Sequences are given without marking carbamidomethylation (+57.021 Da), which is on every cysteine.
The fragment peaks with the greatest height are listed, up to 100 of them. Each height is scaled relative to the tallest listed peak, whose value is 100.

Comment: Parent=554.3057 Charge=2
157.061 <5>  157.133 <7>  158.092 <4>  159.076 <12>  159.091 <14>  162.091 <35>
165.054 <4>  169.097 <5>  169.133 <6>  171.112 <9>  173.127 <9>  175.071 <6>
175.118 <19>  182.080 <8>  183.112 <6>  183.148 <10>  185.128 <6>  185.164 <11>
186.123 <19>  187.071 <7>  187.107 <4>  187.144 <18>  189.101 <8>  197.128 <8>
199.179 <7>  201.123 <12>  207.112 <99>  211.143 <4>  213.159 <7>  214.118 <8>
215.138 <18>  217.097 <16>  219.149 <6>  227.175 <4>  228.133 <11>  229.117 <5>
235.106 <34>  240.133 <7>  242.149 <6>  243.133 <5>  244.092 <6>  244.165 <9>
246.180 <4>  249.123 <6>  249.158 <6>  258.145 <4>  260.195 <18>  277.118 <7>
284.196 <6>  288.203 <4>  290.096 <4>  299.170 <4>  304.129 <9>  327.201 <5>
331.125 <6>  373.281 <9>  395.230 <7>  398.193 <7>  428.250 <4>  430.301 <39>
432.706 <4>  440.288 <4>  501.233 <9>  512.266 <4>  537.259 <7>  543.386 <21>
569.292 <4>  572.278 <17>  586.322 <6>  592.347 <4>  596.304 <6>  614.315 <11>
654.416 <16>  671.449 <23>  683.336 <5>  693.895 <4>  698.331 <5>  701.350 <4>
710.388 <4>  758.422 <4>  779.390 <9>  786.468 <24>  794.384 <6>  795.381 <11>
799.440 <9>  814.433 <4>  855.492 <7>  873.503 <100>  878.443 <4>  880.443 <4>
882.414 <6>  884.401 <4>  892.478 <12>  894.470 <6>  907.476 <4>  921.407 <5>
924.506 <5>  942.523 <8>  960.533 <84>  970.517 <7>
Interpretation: FSSDQLGLLK
Estimated confidence: almost certain
Chemical formula: C50H82N12O16
Calculated monoisotopic mass: 1106.5972 Da
Mass error: -0.3 ppm
Intensity explained: 51%
Cleavages seen: 8 of 9
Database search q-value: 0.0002
Neutral mass: 1106.597 Da
Order not shown by the fragments: L9-K10
Fragment assignments: 260.195 y2, 373.281 y3, 430.301 y4, 543.386 y5, 671.449 y6, 786.468 y7, 873.503 y8, 960.533 y9, 235.106 b2, 654.416 y6-NH3, 855.492 y8-H2O, 428.250 y8-H2O++, 942.523 y9-H2O, 217.097 b2-H2O, 304.129 b3-H2O, 207.112 a2, 157.061 internal-SS-H2O, 171.112 internal-LG, 175.071 internal-SS, 199.179 internal-LL-CO, 227.175 internal-LL, 242.149 internal-QL, 244.092 internal-DQ, 284.196 internal-LGL, 290.096 internal-SSD, 299.170 internal-QLG, 331.125 internal-SDQ

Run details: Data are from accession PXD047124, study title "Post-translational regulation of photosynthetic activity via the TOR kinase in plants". The biological source of the sample is Nicotiana benthamiana. Recorded for this sample: material: leaf; treatment: biotin labelling; time: 30 min; extract: streptavidin enrichment of biotinylated proteins. Cleavage enzyme: trypsin. Fragment spectra were generated by HCD and measured on Q Exactive.